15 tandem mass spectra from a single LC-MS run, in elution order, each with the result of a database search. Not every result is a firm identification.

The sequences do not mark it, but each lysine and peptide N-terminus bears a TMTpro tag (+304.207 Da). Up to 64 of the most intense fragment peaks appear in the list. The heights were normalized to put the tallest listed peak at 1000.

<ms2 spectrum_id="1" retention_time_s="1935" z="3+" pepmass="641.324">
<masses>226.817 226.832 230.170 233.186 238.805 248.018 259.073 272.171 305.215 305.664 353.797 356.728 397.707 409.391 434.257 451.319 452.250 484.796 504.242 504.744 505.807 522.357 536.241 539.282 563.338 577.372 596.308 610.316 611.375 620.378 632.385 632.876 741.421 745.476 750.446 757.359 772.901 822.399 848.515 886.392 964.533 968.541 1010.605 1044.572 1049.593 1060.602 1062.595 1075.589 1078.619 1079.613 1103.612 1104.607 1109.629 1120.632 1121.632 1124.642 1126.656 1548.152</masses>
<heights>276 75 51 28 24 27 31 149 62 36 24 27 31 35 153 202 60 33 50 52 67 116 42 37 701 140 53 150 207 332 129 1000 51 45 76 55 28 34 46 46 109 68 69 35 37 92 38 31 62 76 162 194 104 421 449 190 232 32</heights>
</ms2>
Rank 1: M(ox)SAM(ox)ENATNNAK (prob. 90%)
Peak labels: [(305.215, "tag ion"), (451.319, "y1"), (452.250, "b1"), (522.357, "y2"), (539.282, "b2"), (610.316, "b3"), (750.446, "y4"), (757.359, "b4"), (822.399, "b5-CH4SO"), (886.392, "b5")]

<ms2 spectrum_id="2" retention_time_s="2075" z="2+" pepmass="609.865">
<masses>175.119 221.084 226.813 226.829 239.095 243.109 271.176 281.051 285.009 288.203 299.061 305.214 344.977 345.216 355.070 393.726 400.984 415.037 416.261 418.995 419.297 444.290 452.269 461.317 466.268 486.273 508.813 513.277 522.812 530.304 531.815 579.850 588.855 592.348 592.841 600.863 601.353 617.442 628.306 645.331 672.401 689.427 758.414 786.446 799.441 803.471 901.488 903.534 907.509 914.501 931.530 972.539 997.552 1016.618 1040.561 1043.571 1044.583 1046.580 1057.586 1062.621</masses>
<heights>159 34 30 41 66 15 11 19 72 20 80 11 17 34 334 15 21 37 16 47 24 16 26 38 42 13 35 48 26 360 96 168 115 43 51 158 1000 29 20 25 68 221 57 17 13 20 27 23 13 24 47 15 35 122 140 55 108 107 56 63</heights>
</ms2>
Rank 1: RIDNQLR (prob. 99%)
Peak labels: [(175.119, "y1"), (243.109, "internal NQ"), (271.176, "y2-NH3"), (288.203, "y2"), (305.214, "tag ion"), (393.726, "b4-NH3 2+"), (416.261, "y3"), (461.317, "b1"), (466.268, "b5 2+"), (513.277, "y4-NH3"), (522.812, "b6 2+"), (530.304, "y4"), (600.863, "p-H2O 2+"), (601.353, "p-NH3 2+"), (628.306, "y5-NH3"), (645.331, "y5"), (672.401, "b3-NH3"), (689.427, "b3"), (758.414, "y6"), (786.446, "b4-NH3"), (803.471, "b4"), (903.534, "a5"), (914.501, "b5-NH3"), (931.530, "b5")]

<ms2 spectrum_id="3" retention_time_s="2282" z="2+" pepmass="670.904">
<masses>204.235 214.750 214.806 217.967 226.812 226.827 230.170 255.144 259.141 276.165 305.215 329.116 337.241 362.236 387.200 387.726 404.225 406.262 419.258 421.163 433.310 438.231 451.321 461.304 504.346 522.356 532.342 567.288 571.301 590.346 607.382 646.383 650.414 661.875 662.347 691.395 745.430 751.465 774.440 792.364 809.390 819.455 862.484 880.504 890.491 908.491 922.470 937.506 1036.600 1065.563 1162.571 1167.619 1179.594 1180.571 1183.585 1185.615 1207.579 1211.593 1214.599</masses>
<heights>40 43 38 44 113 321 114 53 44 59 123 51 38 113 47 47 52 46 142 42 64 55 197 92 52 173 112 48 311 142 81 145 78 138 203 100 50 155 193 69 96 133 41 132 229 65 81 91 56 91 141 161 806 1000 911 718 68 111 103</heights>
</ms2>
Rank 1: GVETQAK (prob. 99%)
Peak labels: [(305.215, "tag ion"), (362.236, "b1"), (433.310, "a2"), (451.321, "y1"), (461.304, "b2"), (504.346, "y2-H2O"), (522.356, "y2"), (590.346, "b3"), (650.414, "y3"), (691.395, "b4"), (751.465, "y4"), (819.455, "b5"), (880.504, "y5"), (890.491, "b6")]
Probably co-isolated: NLNQYQTR (2+, m/z 670.86): y2 276.165, y3 404.225, b2 532.342, y4 567.288, b3 646.383, b4 774.440, y6 809.390, y7 922.470, b5 937.506, b6 1065.563

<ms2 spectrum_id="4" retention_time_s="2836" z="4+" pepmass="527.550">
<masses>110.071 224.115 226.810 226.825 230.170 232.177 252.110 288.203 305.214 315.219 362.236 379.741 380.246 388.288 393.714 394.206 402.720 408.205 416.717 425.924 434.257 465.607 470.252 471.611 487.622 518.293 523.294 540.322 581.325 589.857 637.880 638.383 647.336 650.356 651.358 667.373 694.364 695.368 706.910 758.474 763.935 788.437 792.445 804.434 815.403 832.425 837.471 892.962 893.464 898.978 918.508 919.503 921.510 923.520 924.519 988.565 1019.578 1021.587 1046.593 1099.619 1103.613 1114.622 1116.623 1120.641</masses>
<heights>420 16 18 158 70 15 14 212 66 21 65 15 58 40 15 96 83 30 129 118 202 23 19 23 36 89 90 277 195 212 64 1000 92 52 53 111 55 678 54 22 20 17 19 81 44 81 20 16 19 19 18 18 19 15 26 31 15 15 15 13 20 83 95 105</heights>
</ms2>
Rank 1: EFNHPVKETELR (prob. 99%)
Peak labels: [(110.071, "H immonium"), (224.115, "internal NH-CO"), (252.110, "internal NH"), (288.203, "y2"), (305.214, "tag ion"), (408.205, "b4-NH3 2+"), (416.717, "b4 2+"), (425.924, "y8 3+"), (434.257, "b1"), (471.611, "y9 3+"), (487.622, "b7 3+"), (518.293, "y4"), (523.294, "p-NH3 4+"), (540.322, "y6 2+"), (581.325, "b2"), (589.857, "y7 2+"), (638.383, "y8 2+"), (647.336, "y5"), (667.373, "a3"), (695.368, "b3"), (706.910, "y9 2+"), (758.474, "internal PVKE"), (763.935, "y10 2+"), (792.445, "internal KETE"), (804.434, "a4"), (815.403, "b4-NH3"), (832.425, "b4"), (837.471, "y11 2+"), (988.565, "internal PVKETE")]

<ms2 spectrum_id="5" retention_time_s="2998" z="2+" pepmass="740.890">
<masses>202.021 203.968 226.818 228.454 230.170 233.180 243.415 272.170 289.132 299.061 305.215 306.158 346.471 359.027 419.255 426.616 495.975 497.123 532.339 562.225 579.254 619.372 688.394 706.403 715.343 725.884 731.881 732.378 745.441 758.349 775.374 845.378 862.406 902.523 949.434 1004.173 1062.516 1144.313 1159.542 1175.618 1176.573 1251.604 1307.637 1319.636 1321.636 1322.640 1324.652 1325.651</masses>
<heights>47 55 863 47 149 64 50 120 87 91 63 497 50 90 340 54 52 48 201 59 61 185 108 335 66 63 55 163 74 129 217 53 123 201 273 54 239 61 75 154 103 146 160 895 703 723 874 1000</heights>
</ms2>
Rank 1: NISSPVGSEMR (prob. 99%)
Peak labels: [(289.132, "y2-NH3"), (305.215, "tag ion"), (306.158, "y2"), (419.255, "b1"), (532.339, "b2"), (562.225, "y5-NH3"), (579.254, "y5"), (619.372, "b3"), (688.394, "b4-H2O"), (706.403, "b4"), (731.881, "p-H2O 2+"), (732.378, "p-NH3 2+"), (758.349, "y7-NH3"), (775.374, "y7"), (845.378, "y8-NH3"), (862.406, "y8"), (902.523, "b6"), (949.434, "y9"), (1062.516, "y10"), (1175.618, "b9")]

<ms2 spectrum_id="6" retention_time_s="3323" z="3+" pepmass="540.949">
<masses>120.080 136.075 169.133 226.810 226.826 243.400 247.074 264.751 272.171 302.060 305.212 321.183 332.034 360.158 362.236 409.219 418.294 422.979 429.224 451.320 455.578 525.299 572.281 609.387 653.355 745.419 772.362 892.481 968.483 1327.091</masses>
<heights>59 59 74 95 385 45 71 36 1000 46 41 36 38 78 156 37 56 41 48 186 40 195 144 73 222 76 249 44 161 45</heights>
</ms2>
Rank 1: GYQPVAEYAYR (prob. 99%)
Peak labels: [(136.075, "Y immonium"), (305.212, "tag ion"), (362.236, "b1"), (409.219, "y3"), (525.299, "b2"), (572.281, "y4"), (653.355, "b3"), (772.362, "y6"), (968.483, "y8")]

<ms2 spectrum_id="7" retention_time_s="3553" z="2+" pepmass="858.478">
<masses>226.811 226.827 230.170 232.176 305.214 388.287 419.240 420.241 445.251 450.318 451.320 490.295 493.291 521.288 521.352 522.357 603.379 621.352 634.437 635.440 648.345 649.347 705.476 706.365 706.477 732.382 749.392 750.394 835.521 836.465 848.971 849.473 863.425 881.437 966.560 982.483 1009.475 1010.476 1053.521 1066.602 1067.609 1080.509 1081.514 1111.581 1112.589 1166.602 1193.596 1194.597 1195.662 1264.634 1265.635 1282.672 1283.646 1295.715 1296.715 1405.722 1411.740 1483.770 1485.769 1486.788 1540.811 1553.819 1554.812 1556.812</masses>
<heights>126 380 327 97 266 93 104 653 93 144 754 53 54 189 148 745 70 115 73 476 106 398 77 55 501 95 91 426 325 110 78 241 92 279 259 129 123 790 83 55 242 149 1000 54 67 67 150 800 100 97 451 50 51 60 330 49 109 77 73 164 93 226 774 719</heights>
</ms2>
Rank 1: DTQTMEALAK (prob. 99%)
Peak labels: [(305.214, "tag ion"), (420.241, "b1"), (451.320, "y1"), (493.291, "a2"), (521.288, "b2"), (522.357, "y2"), (621.352, "a3"), (635.440, "y3"), (649.347, "b3"), (706.477, "y4"), (732.382, "b4-H2O"), (750.394, "b4"), (835.521, "y5"), (849.473, "p-H2O 2+"), (863.425, "b5-H2O"), (881.437, "b5"), (966.560, "y6"), (982.483, "a6"), (1010.476, "b6"), (1053.521, "a7"), (1067.609, "y7"), (1081.514, "b7"), (1166.602, "a8"), (1194.597, "b8"), (1195.662, "y8"), (1265.635, "b9"), (1296.715, "y9")]

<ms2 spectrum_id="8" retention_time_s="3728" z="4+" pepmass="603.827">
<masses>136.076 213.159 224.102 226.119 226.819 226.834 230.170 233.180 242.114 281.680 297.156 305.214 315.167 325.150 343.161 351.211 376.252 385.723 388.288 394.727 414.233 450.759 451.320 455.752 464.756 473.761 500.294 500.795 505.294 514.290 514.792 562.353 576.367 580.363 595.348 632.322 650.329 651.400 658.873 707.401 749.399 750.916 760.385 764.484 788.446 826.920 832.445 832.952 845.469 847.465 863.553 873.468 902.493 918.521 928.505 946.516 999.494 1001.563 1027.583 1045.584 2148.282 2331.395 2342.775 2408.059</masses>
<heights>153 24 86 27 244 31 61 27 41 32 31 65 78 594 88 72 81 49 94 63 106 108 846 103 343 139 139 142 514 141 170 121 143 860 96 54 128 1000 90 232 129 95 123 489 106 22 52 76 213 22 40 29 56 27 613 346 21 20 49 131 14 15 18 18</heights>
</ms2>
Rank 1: EESVYSPQGSVLLRPQYR (prob. 90%)
Peak labels: [(136.076, "Y immonium"), (305.214, "tag ion"), (632.322, "b3-H2O"), (650.329, "b3"), (658.873, "y11 2+"), (707.401, "y12 2+"), (749.399, "b4"), (750.916, "y13 2+"), (832.445, "y14 2+"), (832.952, "y14 2+ isotope"), (873.468, "y15-NH3 2+"), (999.494, "b6")]

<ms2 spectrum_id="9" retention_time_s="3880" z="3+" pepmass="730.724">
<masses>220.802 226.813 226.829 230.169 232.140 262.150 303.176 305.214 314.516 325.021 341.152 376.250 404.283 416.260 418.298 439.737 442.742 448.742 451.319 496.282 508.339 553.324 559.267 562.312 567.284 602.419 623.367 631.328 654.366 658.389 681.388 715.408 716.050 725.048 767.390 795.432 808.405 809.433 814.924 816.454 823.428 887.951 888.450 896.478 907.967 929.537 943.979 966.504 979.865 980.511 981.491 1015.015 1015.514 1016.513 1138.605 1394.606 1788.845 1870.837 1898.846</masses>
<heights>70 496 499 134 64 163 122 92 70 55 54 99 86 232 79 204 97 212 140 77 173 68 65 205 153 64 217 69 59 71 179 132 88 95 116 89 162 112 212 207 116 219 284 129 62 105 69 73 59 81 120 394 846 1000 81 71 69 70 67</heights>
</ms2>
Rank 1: AGEWNRDQITGIELAGR (prob. 99%)
Peak labels: [(232.140, "y2"), (303.176, "y3"), (305.214, "tag ion"), (376.250, "b1"), (416.260, "y4"), (562.312, "b3"), (567.284, "b7 2+"), (658.389, "y6"), (715.408, "y7"), (725.048, "p-NH3 3+"), (814.924, "y14 2+"), (816.454, "y8"), (823.428, "b12 2+"), (887.951, "b13 2+"), (888.450, "b13 2+ isotope"), (907.967, "y16 2+"), (929.537, "y9")]

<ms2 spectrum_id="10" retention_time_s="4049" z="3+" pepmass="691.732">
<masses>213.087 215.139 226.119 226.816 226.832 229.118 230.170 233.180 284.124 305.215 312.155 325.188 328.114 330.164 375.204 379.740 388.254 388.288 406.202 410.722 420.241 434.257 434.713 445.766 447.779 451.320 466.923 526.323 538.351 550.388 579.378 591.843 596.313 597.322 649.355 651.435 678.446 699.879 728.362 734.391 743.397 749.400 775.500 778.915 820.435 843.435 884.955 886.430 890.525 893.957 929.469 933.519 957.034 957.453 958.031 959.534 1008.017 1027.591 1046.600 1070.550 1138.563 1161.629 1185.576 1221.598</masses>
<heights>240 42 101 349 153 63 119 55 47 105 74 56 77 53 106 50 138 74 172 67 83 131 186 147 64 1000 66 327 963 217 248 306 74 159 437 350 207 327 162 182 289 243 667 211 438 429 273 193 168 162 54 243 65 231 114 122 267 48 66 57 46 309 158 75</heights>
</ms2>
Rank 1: DTVEAIIDHPQVK (prob. 99%)
Peak labels: [(305.215, "tag ion"), (312.155, "internal TVE-H2O"), (325.188, "internal PQV"), (330.164, "internal TVE"), (379.740, "y4-NH3 2+"), (388.254, "y4 2+"), (420.241, "b1"), (451.320, "y1"), (550.388, "y2"), (678.446, "y3"), (749.400, "b4"), (775.500, "y4"), (820.435, "b5"), (933.519, "b6"), (1027.591, "y6"), (1046.600, "b7"), (1161.629, "b8")]
Probably co-isolated: EYMTGALDPDVQK (3+, m/z 692.37): y2 579.378, b2 597.322, b3 728.362, b5 886.430, y5 890.525, b7 1070.550, b8 1185.576

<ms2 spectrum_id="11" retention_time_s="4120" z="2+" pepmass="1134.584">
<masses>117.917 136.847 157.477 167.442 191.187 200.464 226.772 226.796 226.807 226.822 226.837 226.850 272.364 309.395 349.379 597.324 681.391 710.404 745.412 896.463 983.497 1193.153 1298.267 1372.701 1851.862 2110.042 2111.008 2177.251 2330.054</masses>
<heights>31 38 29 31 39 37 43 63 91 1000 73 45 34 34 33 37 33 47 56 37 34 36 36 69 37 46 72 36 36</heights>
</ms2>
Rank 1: EYLADSPANNGAVATMAIR (prob. 60%)
Peak labels: [(597.324, "b2"), (710.404, "b3"), (896.463, "b5"), (983.497, "b6"), (1372.701, "y14")]

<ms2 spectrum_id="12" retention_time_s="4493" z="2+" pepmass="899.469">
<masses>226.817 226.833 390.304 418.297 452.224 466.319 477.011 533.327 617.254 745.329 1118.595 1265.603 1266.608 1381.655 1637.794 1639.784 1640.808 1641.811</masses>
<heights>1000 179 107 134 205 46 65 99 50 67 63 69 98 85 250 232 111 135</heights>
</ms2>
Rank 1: IDQLSQELDNYR (prob. 90%)
Peak labels: [(390.304, "a1"), (418.297, "b1"), (452.224, "y3"), (533.327, "b2"), (1118.595, "b7"), (1265.603, "y10"), (1266.608, "y10 isotope")]

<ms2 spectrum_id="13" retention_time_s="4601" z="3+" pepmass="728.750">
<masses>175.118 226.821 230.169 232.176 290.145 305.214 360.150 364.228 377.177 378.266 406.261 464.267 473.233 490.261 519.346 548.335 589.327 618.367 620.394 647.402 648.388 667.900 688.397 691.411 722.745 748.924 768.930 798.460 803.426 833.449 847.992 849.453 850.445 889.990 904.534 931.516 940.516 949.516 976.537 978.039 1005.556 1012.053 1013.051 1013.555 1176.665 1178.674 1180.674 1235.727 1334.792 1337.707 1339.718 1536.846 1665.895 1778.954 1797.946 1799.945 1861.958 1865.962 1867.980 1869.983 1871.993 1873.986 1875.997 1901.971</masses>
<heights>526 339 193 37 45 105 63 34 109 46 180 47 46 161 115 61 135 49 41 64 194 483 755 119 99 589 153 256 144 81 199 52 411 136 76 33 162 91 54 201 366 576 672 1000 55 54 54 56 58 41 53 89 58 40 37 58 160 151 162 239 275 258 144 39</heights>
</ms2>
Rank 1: TLESDVKDVVLSDR (prob. 99%)
Peak labels: [(175.118, "y1"), (290.145, "y2"), (305.214, "tag ion"), (360.150, "y3-NH3"), (377.177, "y3"), (378.266, "a1"), (406.261, "b1"), (473.233, "y4-NH3"), (490.261, "y4"), (519.346, "b2"), (548.335, "internal KD"), (589.327, "y5"), (618.367, "y8 2+"), (620.394, "a3"), (647.402, "internal DVK"), (648.388, "b3"), (667.900, "y9 2+"), (688.397, "y6"), (691.411, "b7 2+"), (722.745, "p-H2O 3+"), (748.924, "b8 2+"), (768.930, "y11 2+"), (798.460, "b9 2+"), (803.426, "y7"), (833.449, "y12 2+"), (847.992, "b10 2+"), (850.445, "b5"), (889.990, "y13 2+"), (904.534, "b11 2+"), (949.516, "b6"), (1005.556, "b13 2+"), (1235.727, "y8"), (1334.792, "y9"), (1536.846, "y11"), (1665.895, "y12")]

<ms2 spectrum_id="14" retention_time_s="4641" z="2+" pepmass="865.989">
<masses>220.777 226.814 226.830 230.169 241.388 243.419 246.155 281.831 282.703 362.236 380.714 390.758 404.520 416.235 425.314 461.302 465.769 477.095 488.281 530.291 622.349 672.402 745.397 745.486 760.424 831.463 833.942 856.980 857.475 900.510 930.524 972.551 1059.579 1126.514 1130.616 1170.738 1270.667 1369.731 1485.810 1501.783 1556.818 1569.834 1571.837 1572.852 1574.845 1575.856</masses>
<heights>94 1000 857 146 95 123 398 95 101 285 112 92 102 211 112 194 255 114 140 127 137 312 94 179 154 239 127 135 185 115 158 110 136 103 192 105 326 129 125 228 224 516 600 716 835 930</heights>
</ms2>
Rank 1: GVGQNAVEAIIEAR (prob. 99%)
Peak labels: [(246.155, "y2"), (362.236, "b1"), (461.302, "b2"), (488.281, "y4"), (672.402, "y6"), (760.424, "b5"), (831.463, "b6"), (856.980, "p-H2O 2+"), (857.475, "p-NH3 2+"), (900.510, "y8"), (930.524, "b7"), (1059.579, "b8"), (1130.616, "b9"), (1270.667, "y12"), (1369.731, "y13"), (1485.810, "b12")]

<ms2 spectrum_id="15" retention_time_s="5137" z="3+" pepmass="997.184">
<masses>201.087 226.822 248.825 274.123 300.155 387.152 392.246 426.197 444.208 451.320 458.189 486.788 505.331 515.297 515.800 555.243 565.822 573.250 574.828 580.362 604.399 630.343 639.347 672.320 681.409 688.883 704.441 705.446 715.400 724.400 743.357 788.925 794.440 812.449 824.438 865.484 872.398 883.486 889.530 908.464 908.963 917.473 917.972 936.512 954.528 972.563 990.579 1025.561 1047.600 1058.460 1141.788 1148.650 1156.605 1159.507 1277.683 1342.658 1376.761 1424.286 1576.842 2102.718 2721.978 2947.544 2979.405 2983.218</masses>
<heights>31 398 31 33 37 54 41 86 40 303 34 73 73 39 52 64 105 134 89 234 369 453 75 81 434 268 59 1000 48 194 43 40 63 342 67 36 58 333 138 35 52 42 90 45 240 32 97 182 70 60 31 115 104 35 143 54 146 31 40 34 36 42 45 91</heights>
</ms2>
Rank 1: SLVTPSTGTEVAEADAMAAAMTEK (prob. 99%)
Peak labels: [(201.087, "internal AE"), (274.123, "internal AMA"), (300.155, "internal EVA"), (387.152, "internal AEAD"), (392.246, "b1"), (444.208, "internal PSTGT"), (451.320, "y1"), (505.331, "b2"), (573.250, "internal PSTGTE"), (580.362, "y2"), (604.399, "b3"), (681.409, "y3"), (705.446, "b4"), (794.440, "y4-H2O"), (812.449, "y4"), (865.484, "y5-H2O"), (883.486, "y5"), (889.530, "b6"), (936.512, "y6-H2O"), (954.528, "y6"), (972.563, "b7-H2O"), (990.579, "b7"), (1025.561, "y7"), (1047.600, "b8"), (1148.650, "b9"), (1156.605, "y8"), (1277.683, "b10"), (1342.658, "y10"), (1376.761, "b11"), (1576.842, "b13")]

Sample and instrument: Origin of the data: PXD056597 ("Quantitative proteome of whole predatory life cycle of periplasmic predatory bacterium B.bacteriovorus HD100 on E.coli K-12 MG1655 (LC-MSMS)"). Biological source: Bdellovibrio bacteriovorus HD100. Experimental condition: strain: HD100 and K-12 MG1655; material: cell pellet; genotype: wild type; medium: Ca/HEPES buffer. The peptides come from proteins digested with trypsin. MS used: Orbitrap Fusion Lumos.